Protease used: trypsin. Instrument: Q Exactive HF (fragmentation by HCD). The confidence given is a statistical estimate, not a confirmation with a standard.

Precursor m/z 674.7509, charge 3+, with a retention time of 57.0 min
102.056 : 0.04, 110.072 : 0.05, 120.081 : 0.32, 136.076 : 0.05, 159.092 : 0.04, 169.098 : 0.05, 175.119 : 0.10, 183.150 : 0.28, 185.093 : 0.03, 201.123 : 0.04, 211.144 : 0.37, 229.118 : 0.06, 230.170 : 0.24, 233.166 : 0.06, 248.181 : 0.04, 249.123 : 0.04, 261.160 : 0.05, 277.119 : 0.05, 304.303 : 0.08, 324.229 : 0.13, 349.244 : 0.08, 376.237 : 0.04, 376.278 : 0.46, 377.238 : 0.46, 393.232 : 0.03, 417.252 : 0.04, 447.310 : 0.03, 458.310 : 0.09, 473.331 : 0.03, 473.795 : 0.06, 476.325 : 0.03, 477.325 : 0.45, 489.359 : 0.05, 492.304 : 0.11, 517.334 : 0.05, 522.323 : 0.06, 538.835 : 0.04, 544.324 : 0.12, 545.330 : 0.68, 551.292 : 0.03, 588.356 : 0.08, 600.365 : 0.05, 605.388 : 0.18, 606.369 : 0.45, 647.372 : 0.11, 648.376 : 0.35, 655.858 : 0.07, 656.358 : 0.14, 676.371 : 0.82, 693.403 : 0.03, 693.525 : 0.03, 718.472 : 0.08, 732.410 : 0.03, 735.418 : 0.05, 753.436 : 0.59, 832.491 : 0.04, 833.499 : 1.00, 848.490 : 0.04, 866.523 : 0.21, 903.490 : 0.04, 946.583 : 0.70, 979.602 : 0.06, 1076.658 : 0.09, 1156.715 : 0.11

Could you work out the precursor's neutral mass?
In daltons, 2021.231, from (m/z − 1.00728) × 3.

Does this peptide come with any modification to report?
Affirmative: a TMT 6/10/11-plex tag on the N-terminus and a TMT 6/10/11-plex tag on K13.

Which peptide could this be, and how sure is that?
[TMT6plex]-YVILDIPLLFETK[TMT6plex] (99%)

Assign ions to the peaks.
102.06  imm E
120.08  imm F
136.08  imm Y
183.15  int(IP-CO)
201.12  int(LD-CO)
211.14  int(IP)
229.12  int(LD)
230.17  intact tag
233.17  int(LF-CO)
249.12  int(FE-CO)
261.16  int(LF)
277.12  int(FE)
324.23  int(IPL)
376.28  y1
393.23  b1
477.33  y2
492.30  b2
538.84  y7^2
588.36  y3-H2O
605.39  b3
606.37  y3
718.47  b4
735.42  y4-H2O
753.44  y4
833.50  b5
866.52  y5
946.58  b6
979.60  y6
1076.66  y7
1156.72  b8